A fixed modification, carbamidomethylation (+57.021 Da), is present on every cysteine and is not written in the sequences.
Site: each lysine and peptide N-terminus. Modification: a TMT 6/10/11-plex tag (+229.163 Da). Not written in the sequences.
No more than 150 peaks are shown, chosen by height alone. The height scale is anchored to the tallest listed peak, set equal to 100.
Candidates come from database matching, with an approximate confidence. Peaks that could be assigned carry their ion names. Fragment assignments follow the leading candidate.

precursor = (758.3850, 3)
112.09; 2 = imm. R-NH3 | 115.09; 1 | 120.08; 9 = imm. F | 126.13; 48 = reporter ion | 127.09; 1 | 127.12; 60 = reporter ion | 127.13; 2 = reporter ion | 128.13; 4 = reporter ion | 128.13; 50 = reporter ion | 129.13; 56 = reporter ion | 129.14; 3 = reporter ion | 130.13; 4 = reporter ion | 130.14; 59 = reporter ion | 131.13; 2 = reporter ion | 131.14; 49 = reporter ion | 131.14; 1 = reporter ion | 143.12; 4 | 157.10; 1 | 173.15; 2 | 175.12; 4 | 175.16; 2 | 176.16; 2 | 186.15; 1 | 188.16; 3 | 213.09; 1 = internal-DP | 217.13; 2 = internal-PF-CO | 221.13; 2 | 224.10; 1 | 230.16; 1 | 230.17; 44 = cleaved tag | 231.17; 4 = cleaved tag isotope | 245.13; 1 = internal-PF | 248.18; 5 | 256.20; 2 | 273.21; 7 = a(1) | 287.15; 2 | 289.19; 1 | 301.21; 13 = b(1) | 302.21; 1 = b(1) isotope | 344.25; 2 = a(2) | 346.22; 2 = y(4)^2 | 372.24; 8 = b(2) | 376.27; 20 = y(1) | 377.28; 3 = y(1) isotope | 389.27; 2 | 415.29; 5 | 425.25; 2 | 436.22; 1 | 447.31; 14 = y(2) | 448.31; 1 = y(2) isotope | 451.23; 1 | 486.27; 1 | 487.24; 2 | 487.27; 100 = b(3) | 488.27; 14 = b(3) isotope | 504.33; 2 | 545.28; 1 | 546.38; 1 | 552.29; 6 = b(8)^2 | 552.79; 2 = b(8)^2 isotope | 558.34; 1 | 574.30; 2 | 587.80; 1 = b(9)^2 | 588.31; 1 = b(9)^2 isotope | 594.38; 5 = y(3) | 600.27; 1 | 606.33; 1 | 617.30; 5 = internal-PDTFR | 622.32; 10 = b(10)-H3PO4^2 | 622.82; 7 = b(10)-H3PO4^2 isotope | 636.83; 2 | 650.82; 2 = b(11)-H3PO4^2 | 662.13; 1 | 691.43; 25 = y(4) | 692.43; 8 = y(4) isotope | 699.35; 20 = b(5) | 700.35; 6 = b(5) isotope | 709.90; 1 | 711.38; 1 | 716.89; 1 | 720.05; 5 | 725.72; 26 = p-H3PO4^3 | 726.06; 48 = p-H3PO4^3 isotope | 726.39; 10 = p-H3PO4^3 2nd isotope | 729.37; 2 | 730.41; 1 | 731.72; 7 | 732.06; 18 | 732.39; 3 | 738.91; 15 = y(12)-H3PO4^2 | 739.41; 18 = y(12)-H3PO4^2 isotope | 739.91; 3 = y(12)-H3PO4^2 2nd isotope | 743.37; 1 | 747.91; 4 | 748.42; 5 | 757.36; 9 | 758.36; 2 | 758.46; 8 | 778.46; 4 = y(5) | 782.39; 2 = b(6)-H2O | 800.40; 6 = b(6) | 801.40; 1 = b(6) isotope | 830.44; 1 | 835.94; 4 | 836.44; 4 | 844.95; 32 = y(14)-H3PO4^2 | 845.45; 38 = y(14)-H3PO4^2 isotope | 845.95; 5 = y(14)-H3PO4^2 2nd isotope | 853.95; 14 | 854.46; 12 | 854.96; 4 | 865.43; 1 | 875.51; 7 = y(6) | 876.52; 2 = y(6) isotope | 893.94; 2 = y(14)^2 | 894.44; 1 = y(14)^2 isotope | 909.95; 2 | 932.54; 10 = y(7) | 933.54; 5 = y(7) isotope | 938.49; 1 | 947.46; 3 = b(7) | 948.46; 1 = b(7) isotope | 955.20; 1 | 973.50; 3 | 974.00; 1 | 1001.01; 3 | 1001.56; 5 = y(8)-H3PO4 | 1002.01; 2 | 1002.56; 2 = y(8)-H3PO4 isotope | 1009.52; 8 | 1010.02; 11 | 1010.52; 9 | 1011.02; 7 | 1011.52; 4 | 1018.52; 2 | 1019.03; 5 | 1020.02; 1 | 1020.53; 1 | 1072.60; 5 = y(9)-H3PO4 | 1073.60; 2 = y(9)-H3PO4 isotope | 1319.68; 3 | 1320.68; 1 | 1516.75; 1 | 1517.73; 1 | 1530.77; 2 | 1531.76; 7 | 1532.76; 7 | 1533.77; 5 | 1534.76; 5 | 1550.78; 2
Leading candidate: AADPDTFRAS[Phospho]GPSPFAK
Conf.: confident
PTMs: phosphorylation on S10
Monoisotopic mass: 2272.1295 Da
Precursor error: +1.6 ppm
Matched intensity: 78%
Backbone bonds with an ion: 15 of 16
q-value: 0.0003
Protein: Uncharacterized protein (CHLRE_13g573500v5, A8HSW0)
Location: 146-162
Measured neutral mass: 2272.133 Da

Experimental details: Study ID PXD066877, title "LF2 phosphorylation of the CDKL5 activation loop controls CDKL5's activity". The sample was taken from Chlamydomonas reinhardtii. Sample details: method: TMT 6-plex, Q Exactive Plus. The protein sample was treated with trypsin for digestion. The fragmentation method was HCD.